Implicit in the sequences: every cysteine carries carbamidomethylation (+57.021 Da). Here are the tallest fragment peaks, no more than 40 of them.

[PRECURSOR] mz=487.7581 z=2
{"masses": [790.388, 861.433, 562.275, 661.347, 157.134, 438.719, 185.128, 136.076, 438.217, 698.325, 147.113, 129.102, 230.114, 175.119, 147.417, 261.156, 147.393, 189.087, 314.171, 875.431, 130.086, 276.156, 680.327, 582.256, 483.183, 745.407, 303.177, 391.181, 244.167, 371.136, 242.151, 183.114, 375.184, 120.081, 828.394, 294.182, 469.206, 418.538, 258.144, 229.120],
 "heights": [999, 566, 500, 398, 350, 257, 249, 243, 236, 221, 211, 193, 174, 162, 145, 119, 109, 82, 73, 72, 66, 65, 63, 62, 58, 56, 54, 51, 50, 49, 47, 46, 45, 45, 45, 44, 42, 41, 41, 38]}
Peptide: LAEVCVQR (confident)
Precursor mass error: +0.2 ppm
Cleavages seen: 6 of 7
Species: Trichoplusia ni
Residues the ladder does not order: C5-V6
Peak labels: 790.388 is y(6); 861.433 is y(7); 562.275 is y(4); 661.347 is y(5); 157.134 is a(2); 185.128 is b(2); 175.119 is y(1); 314.171 is b(3); 303.177 is y(2); 229.120 is int. EV

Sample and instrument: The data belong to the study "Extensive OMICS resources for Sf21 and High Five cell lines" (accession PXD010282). Species in the dataset: Spodoptera frugiperda and Trichoplusia ni. The sample: strain: High Five; material: cells; extract: tryptic peptides, high pH reversed-phase prefractionated; method: MaxQuant Andromeda peak list, HCD FTMS. Protease for the digest: trypsin. Charge deconvolution was applied to those fragments whose charge was readable.